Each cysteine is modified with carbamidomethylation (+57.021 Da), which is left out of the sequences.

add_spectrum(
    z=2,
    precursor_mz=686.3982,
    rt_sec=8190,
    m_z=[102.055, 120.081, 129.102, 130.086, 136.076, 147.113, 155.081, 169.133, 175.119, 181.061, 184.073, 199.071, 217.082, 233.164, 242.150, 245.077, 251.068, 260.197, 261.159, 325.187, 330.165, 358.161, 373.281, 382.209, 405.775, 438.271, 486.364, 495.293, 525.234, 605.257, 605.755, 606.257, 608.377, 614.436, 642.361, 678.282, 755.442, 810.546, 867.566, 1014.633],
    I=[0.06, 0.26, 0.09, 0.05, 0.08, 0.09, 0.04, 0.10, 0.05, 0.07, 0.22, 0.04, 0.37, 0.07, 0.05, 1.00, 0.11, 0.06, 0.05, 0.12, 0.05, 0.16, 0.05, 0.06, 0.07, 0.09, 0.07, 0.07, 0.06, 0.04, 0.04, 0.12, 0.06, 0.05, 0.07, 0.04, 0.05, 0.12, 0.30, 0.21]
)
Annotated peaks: 102.055 immonium E | 120.081 immonium F | 129.102 y1-18 | 130.086 y1-17 | 147.113 y1 | 155.081 GP internal | 217.082 a2 | 233.164 IF-28 internal | 242.150 QI internal | 245.077 b2 | 260.197 y2 | 261.159 IF internal | 325.187 PVQ internal | 330.165 a3 | 358.161 b3 | 373.281 y3 | 382.209 GPVQ internal | 405.775 y7^2 | 438.271 PVQI internal | 486.364 y4 | 810.546 y7 | 867.566 y8 | 1014.633 y9
Candidates, best first: {"DEIFGPVQIILK": "very high, 99%"}
Modifications: none; Monoisotopic mass: 1370.7810 Da; Mass error: +0.7 ppm; Intensity explained: 73%; Bond coverage: 8 of 11; Protein: Aldehyde dehydrogenase domain-containing protein (D9Q98_006251, A0A9D4TXA8); Protein's organism: Chlorella vulgaris; Neutral mass: 1370.782 Da; Order not shown by the fragments: D1-E2, P6-Q8

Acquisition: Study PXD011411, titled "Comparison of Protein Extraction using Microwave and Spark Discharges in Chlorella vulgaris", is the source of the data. The origin of the sample is Chlorella vulgaris. enzyme=trypsin. Spectra were acquired by HCD fragmentation; the instrument was Q Exactive.